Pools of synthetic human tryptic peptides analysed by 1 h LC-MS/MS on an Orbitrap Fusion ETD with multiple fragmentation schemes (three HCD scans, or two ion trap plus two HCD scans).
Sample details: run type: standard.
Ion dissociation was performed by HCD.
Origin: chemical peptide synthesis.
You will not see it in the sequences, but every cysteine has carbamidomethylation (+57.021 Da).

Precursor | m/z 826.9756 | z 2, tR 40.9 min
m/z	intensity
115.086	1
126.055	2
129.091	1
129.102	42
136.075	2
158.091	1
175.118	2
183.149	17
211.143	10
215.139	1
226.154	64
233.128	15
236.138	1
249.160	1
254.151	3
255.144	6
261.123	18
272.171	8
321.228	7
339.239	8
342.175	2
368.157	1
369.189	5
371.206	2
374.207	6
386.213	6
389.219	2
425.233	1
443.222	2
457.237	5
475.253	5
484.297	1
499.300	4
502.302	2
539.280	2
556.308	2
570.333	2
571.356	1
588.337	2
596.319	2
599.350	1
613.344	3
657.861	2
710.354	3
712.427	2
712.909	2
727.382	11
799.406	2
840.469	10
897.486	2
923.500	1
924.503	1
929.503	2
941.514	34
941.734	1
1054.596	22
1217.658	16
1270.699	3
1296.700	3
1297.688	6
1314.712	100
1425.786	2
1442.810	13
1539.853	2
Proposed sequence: LPKPYITINNLNPR
ID confidence: 0.99
Modifications: none
Error: -2.6 ppm
Share of listed intensity explained: 84%
Cleavages seen: 13 of 13
Stretches of unproven order: none
Annotated peaks: 175.118 (y1); 272.171 (y2); 386.213 (y3); 499.300 (y4); 613.344 (y5); 727.382 (y6); 840.469 (y7); 941.514 (y8); 1054.596 (y9); 1217.658 (y10); 1314.712 (y11); 657.861 (y11²⁺); 1442.810 (y12); 1539.853 (y13); 211.143 (b2); 339.239 (b3); 599.350 (b5); 712.427 (b6); 158.091 (y1-NH3); 255.144 (y2-NH3); 369.189 (y3-NH3); 596.319 (y5-NH3); 710.354 (y6-NH3); 923.500 (y8-H2O); 1296.700 (y11-H2O); 1297.688 (y11-NH3); 1425.786 (y12-NH3); 712.909 (y12-H2O²⁺); 321.228 (b3-H2O); 183.149 (a2); 571.356 (a5); 215.139 (int IT); 226.154 (int PK); 233.128 (int PY-CO); 261.123 (int PY); 342.175 (int INN); 374.207 (int PYI); 389.219 (int KPY); 443.222 (int TINN); 475.253 (int PYIT); 502.302 (int KPYI); 588.337 (int PYITI); 136.075 (imm. Y); 924.503 (y8-H2O isotope)